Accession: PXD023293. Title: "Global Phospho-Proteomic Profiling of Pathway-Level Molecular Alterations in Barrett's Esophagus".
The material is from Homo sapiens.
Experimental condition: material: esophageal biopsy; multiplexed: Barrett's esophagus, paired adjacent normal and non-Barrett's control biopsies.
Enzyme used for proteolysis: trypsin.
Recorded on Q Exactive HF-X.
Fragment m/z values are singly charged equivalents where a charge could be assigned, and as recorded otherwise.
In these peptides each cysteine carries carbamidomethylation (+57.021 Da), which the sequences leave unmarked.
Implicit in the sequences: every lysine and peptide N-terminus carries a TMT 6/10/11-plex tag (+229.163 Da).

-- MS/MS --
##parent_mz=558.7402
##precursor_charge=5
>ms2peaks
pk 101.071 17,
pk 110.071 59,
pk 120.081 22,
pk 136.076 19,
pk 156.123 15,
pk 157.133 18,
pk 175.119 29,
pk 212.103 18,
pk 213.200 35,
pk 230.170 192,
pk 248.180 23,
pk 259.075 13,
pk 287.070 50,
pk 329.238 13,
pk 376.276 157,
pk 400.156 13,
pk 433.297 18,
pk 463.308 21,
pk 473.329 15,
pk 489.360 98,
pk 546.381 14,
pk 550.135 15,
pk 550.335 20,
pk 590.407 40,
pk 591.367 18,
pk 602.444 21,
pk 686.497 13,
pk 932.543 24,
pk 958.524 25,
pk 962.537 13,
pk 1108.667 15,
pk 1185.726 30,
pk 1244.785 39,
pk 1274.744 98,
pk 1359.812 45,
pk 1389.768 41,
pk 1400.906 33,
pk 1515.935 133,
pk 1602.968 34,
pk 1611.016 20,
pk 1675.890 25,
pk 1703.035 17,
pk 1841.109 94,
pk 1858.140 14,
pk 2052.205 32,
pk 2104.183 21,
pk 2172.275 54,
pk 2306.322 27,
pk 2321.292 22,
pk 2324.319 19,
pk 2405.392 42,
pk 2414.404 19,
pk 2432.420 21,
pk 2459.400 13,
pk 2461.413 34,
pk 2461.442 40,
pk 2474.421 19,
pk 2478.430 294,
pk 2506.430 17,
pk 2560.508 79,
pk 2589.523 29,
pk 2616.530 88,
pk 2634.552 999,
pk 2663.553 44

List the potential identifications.
VKIEKDDSVRPNMTLK (almost certain)

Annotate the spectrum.
intact tag = 230.170; y1 = 376.276; b7 = 1515.935; y9 = 1274.744; y2 = 489.360; b10-NH3 = 1841.109; y10 = 1389.768; y15 = 2461.442; y3 = 590.407; b8 = 1602.968; b6 = 1400.906; b12-NH3 = 2052.205; y6 = 932.543; y14 = 2104.183; b15 = 2414.404; b10 = 1858.140; b2 = 686.497; b1 = 329.238

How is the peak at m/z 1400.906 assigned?
m/z 1400.906 corresponds to b6, i.e. the first 6 residues (VKIEKD), charge 1+.